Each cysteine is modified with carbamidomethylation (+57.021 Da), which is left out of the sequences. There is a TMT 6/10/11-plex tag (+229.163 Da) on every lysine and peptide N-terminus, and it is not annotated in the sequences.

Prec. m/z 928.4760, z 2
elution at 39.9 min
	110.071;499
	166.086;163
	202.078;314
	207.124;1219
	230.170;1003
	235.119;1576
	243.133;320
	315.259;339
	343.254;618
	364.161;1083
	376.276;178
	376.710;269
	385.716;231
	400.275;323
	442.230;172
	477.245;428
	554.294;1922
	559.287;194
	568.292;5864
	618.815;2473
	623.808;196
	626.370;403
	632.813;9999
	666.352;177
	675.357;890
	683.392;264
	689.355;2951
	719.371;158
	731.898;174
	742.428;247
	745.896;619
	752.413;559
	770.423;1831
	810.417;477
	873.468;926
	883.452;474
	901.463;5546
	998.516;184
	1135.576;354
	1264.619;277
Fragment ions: 166.086 (y(1)), 343.254 (b(1)), 400.275 (b(2)), 626.370 (b(4)), 683.392 (b(5)), 770.423 (b(6)), 901.463 (b(7)), 998.516 (b(8)), 1135.576 (b(9)), 568.292 (b(9)^2), 1264.619 (b(10)), 632.813 (b(10)^2), 689.355 (b(11)^2), 745.896 (b(12)^2), 810.417 (b(13)^2), 752.413 (b(6)-H2O), 883.452 (b(7)-H2O), 559.287 (b(9)-H2O^2), 623.808 (b(10)-H2O^2), 315.259 (a(1)), 742.428 (a(6)), 873.468 (a(7)), 207.124 (internal PH-CO), 235.119 (internal PH), 243.133 (internal EI), 364.161 (internal PHE), 477.245 (internal PHEI), 719.371 (internal PHEIIE), 110.071 (immonium H), 230.170 (intact tag)
Peptide candidates:
  IGPEGSMPHEIIEAF, probability 99%
Mods: only the fixed ones
Formula: C81[13C]4H131N18[15N]O25S
Bonds covered: 13 of 14
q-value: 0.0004

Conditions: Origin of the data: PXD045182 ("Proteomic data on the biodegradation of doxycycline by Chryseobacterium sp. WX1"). In terms of species, the sample is from Chryseobacterium sp. P567. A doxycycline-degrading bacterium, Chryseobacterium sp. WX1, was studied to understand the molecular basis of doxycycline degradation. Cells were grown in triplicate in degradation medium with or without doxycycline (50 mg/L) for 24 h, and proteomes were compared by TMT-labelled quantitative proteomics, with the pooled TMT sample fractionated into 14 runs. Cells lysed in 8 M urea/1% SDS with sonication, BCA quantified, reduced, alkylated, digested; peptides TMT-labelled, pooled, fractionated by high-pH C18 UPLC; fractions analysed on Orbitrap Exploris 480. The sample: strain: WX1; material: cells; time: 24 h; medium: doxycycline degradation medium. Proteins were cut into peptides with trypsin. MS/MS on Orbitrap Exploris 480, fragmentation by HCD.